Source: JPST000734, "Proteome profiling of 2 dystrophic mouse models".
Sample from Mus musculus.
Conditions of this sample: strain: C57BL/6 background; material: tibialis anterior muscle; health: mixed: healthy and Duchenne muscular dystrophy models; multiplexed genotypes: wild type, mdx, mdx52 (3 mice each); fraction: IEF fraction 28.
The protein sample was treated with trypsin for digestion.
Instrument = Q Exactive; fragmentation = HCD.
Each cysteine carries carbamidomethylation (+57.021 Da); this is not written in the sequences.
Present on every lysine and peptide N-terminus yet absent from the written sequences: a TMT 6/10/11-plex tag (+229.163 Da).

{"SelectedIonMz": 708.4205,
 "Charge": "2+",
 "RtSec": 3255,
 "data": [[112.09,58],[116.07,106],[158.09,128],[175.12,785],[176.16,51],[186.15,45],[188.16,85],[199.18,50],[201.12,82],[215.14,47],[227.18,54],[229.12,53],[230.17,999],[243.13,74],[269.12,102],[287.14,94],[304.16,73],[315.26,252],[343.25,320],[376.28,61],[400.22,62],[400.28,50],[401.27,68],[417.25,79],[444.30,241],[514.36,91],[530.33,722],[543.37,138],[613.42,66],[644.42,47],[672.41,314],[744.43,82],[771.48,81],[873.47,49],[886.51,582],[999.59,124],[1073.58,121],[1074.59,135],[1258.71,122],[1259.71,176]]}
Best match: LTVEVDILER (confident, 99%)
Chemical formula: C60[13C]4H111N14[15N]O20; Error: +2.1 ppm; Explained intensity: 85%
Assignments: 175.12 y1; 304.16 y2; 417.25 y3; 530.33 y4; 744.43 y6; 873.47 y7; 1073.58 y9; 343.25 b1; 444.30 b2; 543.37 b3; 672.41 b4; 771.48 b5; 886.51 b6; 999.59 b7; 158.09 y1-NH3; 287.14 y2-NH3; 400.22 y3-NH3; 315.26 a1; 644.42 a4; 199.18 internal IL-CO; 201.12 internal TV; 215.14 internal LE-CO; 227.18 internal IL; 229.12 internal VE; 243.13 internal LE; 112.09 immonium R-NH3; 230.17 tag ion; 1074.59 y9 13C